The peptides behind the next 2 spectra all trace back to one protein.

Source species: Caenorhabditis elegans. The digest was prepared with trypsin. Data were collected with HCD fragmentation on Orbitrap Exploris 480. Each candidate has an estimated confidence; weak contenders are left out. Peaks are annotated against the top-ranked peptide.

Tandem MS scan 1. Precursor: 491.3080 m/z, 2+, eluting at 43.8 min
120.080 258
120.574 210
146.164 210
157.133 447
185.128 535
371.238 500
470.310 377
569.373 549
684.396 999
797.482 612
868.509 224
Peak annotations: y3+ +PVR = 371.238, y4+ +V = 470.310, y5+ +V = 569.373, y6+ +D = 684.396, y7+ +I = 797.482, y8+ +A = 868.509, b2+ +LA = 185.128, a2+ = 157.133
ID: LAIDVVPVR
Match confidence: 99%

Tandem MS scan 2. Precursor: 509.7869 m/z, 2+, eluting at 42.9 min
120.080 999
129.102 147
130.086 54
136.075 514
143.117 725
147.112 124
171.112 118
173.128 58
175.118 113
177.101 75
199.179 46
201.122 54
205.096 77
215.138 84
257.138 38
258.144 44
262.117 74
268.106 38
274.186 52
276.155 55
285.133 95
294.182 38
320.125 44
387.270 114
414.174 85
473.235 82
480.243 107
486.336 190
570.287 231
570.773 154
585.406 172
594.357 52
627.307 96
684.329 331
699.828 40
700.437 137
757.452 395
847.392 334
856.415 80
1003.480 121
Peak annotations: y1+ +R = 175.118, y2+ +V = 274.186, y3+ +L = 387.270, y4+ +V = 486.336, y5+ +V = 585.406, y6+ +D = 700.437, y7+ +G = 757.452, b3+ +GGF = 262.117, int. FGD = 320.125, immonium F = 120.080
ID: GGFGDVVLVR
Match confidence: 99%

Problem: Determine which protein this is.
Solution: Eukaryotic translation initiation factor 2-alpha kinase gcn-2 (gcn-2, D0Z5N4).